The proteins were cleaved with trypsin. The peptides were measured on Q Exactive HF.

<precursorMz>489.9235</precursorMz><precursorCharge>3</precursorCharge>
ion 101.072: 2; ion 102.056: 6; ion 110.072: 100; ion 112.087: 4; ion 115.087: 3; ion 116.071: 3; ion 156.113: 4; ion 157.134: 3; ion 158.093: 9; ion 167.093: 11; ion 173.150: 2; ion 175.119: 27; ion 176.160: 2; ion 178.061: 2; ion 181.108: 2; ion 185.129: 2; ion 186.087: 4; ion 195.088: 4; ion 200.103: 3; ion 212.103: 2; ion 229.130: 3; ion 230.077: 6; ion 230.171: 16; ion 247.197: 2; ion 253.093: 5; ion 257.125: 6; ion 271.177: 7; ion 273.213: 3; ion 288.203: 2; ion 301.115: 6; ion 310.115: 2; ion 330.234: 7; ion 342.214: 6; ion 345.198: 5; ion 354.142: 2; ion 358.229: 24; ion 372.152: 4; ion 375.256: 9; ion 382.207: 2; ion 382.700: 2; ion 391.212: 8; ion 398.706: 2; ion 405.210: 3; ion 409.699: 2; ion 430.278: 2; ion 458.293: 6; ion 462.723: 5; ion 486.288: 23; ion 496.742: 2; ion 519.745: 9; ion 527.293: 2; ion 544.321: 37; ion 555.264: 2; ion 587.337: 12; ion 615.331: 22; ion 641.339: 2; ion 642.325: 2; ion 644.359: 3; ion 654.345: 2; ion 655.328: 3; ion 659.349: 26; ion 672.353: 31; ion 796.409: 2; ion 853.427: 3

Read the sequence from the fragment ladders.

The precursor m/z of 489.9235 at charge 3+ translates to a neutral mass of 1466.749 Da.

y series, read from the C-terminus, starting from water plus a proton (19.018):
y1 175.119: +156.101 = R
y2 288.203: +113.084 = L/I
y4 430.278: +142.075 = possibly A + A
y(n) 544.321: +114.043 = possibly N, or G + G
y(n) 659.349: +115.028 = D
y(n) 796.409: +137.060 = H
y(n) 853.427: +57.018 = G
Difference between MH+ and the last y ion: 614.33 = a gap, left open

b series read N-terminus first; origin at a proton (1.007):
b1 358.229: +357.222 = Q with the terminal +229.16
b2 486.288: +128.059 = Q
b3 615.331: +129.043 = E
b4 672.353: +57.022 = G

So far the sequence reads [TMT6plex]-QQEGHD[gap 114.043][gap 142.075]LR, with masses in place of the unread parts. Any L could be I.

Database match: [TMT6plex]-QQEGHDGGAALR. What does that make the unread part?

GG accounts for the 114.043 gap (calc. 114.043).
AA accounts for the 142.075 gap (calc. 142.074).
The whole peptide comes to 1466.743 Da, against 1466.749 measured.

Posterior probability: 99%
Assigned peaks: 110.07 = Imm-H, 544.32 = y6, 672.35 = b4, 175.12 = y1, 659.35 = y7, 358.23 = b1, 486.29 = b2, 615.33 = b3, 230.17 = tag ion, 587.34 = a3, 167.09 = int(GH-CO), 519.75 = b8++, 158.09 = y1-NH3, 271.18 = y2-NH3, 330.23 = a1, 458.29 = a2, 257.13 = int(GGAA), 342.21 = y3-NH3, 102.06 = Imm-E, 230.08 = int(DGG), 301.12 = int(DGGA), 462.72 = b6++, 253.09 = int(HD), 186.09 = int(GGA), 112.09 = Imm-R-NH3, 195.09 = int(GH), 644.36 = a4, 853.43 = y9, 655.33 = b4-NH3, 200.10 = int(GAA), 157.13 = int(AL-CO), 405.21 = b5++, 641.34 = y7-H2O, 185.13 = int(AL), 288.20 = y2, 555.26 = b9++, 430.28 = y4, 796.41 = y8, 310.12 = int(GHD), 398.71 = y8++, 101.07 = Imm-Q, 654.35 = b4-H2O, 642.33 = y7-NH3, 527.29 = y6-NH3